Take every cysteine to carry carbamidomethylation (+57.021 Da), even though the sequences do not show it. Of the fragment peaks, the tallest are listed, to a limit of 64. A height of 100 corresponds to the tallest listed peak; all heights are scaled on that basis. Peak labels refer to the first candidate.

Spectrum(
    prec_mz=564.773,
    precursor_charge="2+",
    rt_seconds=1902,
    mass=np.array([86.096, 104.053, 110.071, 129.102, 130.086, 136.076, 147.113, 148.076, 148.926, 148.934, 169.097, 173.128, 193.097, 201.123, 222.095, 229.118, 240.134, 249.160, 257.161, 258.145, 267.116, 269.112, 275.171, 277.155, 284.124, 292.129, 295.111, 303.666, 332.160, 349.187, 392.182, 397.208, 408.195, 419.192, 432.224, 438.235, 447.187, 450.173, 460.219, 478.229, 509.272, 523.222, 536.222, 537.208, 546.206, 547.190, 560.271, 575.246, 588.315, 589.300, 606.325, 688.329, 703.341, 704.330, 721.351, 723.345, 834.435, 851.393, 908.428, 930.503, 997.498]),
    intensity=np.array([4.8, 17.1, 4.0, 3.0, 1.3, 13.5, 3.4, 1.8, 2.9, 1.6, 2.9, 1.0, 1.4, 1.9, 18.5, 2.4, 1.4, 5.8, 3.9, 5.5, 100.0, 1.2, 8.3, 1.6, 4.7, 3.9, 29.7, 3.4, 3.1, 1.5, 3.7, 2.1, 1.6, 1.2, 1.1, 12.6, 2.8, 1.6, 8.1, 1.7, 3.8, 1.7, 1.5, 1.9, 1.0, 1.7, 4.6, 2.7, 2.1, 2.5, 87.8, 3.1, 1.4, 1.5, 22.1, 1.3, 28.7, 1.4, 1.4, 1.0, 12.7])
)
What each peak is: 147.113 y1 | 275.171 y2 | 438.235 y3 | 509.272 y4 | 606.325 y5 | 303.666 y5^2 | 721.351 y6 | 834.435 y7 | 997.498 y8 | 295.111 b2 | 408.195 b3 | 523.222 b4 | 129.102 y1-H2O | 130.086 y1-NH3 | 257.161 y2-H2O | 258.145 y2-NH3 | 589.300 y5-NH3 | 703.341 y6-H2O | 704.330 y6-NH3 | 267.116 a2 | 169.097 internal PA | 201.123 internal ID-CO | 229.118 internal ID | 249.160 internal YI-CO | 277.155 internal YI | 284.124 internal DPA | 292.129 internal YQ | 332.160 internal PAY | 392.182 internal YID | 397.208 internal IDPA | 447.187 internal DPAY | 460.219 internal PAYQ | 86.096 L/I immonium | 104.053 M immonium | 136.076 Y immonium
ID: MYIDPAYQK
Confidence: 0.99
Runners-up: -
Mods: none
Formula: C52H77N11O15S
Calculated monoisotopic mass: 1127.5321 Da
Explained intensity: 87%
Neutral mass: 1127.531 Da

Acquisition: Sampled organism(s): Prevotella intermedia ATCC 25611 = DSM 20706. Conditions of this sample: strain: ATCC 25611. Enzyme: trypsin. Data were collected on Orbitrap Fusion Lumos.